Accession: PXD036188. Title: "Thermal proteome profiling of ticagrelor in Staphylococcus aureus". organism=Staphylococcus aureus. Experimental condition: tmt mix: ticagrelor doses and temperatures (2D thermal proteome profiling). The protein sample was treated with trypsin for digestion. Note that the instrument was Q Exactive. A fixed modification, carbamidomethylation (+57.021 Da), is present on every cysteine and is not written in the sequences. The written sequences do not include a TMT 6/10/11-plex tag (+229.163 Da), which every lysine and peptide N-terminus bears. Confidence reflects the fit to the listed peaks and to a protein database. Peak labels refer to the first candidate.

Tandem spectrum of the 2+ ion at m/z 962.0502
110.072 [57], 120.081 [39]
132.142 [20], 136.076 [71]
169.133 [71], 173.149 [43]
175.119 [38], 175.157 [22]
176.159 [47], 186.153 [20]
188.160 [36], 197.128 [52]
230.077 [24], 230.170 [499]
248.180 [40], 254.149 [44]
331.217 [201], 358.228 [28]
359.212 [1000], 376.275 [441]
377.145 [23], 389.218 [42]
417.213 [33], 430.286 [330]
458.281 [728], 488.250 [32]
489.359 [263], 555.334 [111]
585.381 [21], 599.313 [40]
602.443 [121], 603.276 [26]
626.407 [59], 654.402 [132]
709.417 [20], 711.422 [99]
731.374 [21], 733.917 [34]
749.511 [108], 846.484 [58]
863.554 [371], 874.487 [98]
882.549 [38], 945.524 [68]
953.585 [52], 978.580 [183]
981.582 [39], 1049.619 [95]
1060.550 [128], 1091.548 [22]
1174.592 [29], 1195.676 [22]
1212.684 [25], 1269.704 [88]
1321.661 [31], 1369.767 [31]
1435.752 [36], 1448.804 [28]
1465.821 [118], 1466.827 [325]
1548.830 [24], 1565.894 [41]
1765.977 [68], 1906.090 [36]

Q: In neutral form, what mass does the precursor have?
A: 1922.086 Da, where the mass equals 2 times (m/z − 1.00728).

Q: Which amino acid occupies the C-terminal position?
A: K, lysine.

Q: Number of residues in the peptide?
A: It has 13 residues.

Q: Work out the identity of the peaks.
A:
376.275 → y1 +K
489.359 → y2 +L
602.443 → y3 +L
749.511 → y4 +F
863.554 → y5 +N
978.580 → y6 +N[+0.9840]
1049.619 → y7 +A
1212.684 → y8 +Y
1269.704 → y9 +G
1465.821 → y11 +PV
359.212 → b1 +E
458.281 → b2 +V
555.334 → b3 +P
654.402 → b4 +V
711.422 → b5 +G
874.487 → b6 +Y
945.524 → b7 +A
1060.550 → b8 +N[+0.9840]
1174.592 → b9 +N
1321.661 → b10 +F
1448.804 → y11-NH3
331.217 → a1
430.286 → a2
626.407 → a4
169.133 → internal VP-CO
197.128 → internal VP
230.077 → internal N[+0.9840]N
254.149 → internal PVG
377.145 → internal N[+0.9840]NF
417.213 → internal PVGY
488.250 → internal PVGYA
603.276 → internal PVGYAN[+0.9840]
120.081 → imm F
136.076 → imm Y
230.170 → whole tag

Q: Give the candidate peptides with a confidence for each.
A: EVPVGYAN[+0.9840]NFLLK, probability 0.99

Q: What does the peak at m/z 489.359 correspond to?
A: The ion observed at m/z 489.359 is y2. It represents the last 2 residues (LK), charge 1+.

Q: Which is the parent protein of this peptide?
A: Large ribosomal subunit protein bL9 (rplI, P66317), residues 20 to 32.